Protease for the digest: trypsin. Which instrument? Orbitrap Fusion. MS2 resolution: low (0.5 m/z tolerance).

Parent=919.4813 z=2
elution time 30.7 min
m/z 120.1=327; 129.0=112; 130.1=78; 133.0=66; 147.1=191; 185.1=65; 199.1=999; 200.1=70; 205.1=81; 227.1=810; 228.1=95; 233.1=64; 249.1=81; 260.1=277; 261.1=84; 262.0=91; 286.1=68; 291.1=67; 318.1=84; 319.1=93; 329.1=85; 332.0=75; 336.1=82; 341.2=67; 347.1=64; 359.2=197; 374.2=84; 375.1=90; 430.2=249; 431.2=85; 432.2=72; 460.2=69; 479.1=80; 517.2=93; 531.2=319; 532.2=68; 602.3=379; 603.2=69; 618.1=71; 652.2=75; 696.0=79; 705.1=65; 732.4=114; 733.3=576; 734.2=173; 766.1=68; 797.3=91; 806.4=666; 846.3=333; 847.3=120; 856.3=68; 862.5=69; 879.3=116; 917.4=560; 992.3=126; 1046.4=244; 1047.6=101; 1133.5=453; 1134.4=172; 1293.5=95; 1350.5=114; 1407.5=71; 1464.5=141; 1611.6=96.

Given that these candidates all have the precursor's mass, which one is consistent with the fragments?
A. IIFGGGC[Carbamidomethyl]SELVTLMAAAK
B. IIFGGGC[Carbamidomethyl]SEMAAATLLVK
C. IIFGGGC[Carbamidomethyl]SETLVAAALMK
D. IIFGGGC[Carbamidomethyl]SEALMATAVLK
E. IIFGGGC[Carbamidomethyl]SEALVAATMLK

Final answer: D, IIFGGGC[Carbamidomethyl]SEALMATAVLK. Matched b and y ions stand at 16 for A, 17 for B, 16 for C, 22 for D and 19 for E.

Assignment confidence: 99%
Peak labels: 120.1 = imm. F, 129.0 = y1-H2O, 147.1 = y1, 199.1 = a2, 227.1 = b2, 260.1 = y2, 341.2 = y3-H2O, 359.2 = y3, 374.2 = b3, 430.2 = y4, 431.2 = b4, 460.2 = a5, 517.2 = a6, 531.2 = y5, 532.2 = y5 M+1, 602.3 = y6, 603.2 = y6 M+1, 705.1 = b7, 733.3 = y7, 734.2 = y7 M+1, 797.3 = y16-H2O 2+, 806.4 = y16 2+, 846.3 = y8, 847.3 = y8 M+1, 917.4 = y9, 992.3 = b10, 1046.4 = y10, 1047.6 = y10 M+1, 1133.5 = y11, 1134.4 = y11 M+1, 1293.5 = y12, 1350.5 = y13, 1407.5 = y14, 1464.5 = y15, 1611.6 = y16